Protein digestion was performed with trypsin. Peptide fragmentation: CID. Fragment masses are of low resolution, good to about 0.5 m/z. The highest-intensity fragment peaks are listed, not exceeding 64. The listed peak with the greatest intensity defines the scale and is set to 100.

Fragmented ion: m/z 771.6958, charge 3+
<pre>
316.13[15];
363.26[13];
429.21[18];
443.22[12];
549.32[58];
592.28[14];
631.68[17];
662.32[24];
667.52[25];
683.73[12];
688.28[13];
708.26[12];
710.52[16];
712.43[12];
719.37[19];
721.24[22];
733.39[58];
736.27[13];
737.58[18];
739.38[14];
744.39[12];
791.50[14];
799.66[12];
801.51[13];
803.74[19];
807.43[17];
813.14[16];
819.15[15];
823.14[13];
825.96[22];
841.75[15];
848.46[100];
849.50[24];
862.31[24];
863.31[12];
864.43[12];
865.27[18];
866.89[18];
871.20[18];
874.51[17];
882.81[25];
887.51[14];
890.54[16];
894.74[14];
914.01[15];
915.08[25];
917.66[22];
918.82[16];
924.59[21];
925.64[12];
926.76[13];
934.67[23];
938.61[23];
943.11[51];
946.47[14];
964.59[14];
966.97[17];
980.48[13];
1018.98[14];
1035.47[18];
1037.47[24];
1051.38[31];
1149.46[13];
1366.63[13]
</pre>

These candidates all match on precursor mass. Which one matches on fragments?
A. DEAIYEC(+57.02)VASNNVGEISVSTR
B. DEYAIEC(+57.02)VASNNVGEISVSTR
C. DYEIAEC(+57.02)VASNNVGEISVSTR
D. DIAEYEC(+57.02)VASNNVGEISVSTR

A fits best. Series b and y, matched ions: 16 for A, 14 for B, 12 for C and 14 for D.

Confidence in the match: 99%
What each peak is:
316.13	b3
363.26	y3
429.21	b4
549.32	y5
592.28	b5
662.32	y6
667.52	y13²⁺
683.73	b12²⁺
721.24	b6
733.39	b13²⁺
791.50	y7
848.46	y8
849.50	y8 13C
882.81	b16²⁺
943.11	y17²⁺
966.97	b18-H2O²⁺
980.48	b8
1035.47	y19²⁺
1051.38	b9
1366.63	b12